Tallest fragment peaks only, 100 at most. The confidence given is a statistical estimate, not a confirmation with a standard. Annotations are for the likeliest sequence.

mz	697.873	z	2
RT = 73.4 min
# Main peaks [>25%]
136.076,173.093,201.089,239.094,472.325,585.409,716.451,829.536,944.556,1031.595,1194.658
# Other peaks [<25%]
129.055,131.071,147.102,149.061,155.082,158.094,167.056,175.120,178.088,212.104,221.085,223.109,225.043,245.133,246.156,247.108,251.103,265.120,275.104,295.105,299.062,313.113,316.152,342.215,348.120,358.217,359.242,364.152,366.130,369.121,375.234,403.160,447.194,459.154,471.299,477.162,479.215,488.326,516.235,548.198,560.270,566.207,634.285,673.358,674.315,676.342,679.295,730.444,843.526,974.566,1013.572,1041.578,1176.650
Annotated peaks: 175.120 [y1] | 246.156 [y2] | 359.242 [y3] | 472.325 [y4] | 585.409 [y5] | 716.451 [y6] | 829.536 [y7] | 944.556 [y8] | 1031.595 [y9] | 1194.658 [y10] | 201.089 [b2] | 364.152 [b3] | 566.207 [b5] | 679.295 [b6] | 158.094 [y1-NH3] | 342.215 [y3-NH3] | 1176.650 [y10-H2O] | 548.198 [b5-H2O] | 173.093 [a2] | 223.109 [internal YS-CO] | 245.133 [internal LM] | 251.103 [internal YS] | 316.152 [internal SDL] | 348.120 [internal YSD-H2O] | 358.217 [internal LML] | 366.130 [internal YSD] | 447.194 [internal SDLM] | 471.299 [internal LMLL] | 479.215 [internal YSDL] | 136.076 [imm(Y)]
Candidate peptides:
#1 AEYSDLMLLLAR (0.99)
Molecular formula: C62H103N15O19S | Calculated monoisotopic mass: 1393.7275 Da | Intensity explained: 75% | Bond coverage: 10 of 11 | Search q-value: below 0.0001 | Source protein: Acyl-CoA dehydrogenase family protein (BruAb2_0433, Q578S6) | Location: 160-171 | Neutral mass: 1393.731 Da

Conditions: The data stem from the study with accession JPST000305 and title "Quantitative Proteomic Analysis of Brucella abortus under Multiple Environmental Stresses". Biological source: Brucella abortus. Brucella abortus was exposed for 3 h to seven single stresses (serum, nutrient starvation, acid/heat/salt/osmotic, peroxide/nitric oxide, oxygen deficiency, iron limitation, polymyxin B) and a combined multi-stress, then compared with a control grown in tryptic soy broth. Label-free proteomics quantified the proteome changes, with two biological and two technical replicates per condition. Experimental condition: strain: 104-M; material: cells. Digestion of the proteins employed trypsin. Instrument of acquisition: Q Exactive.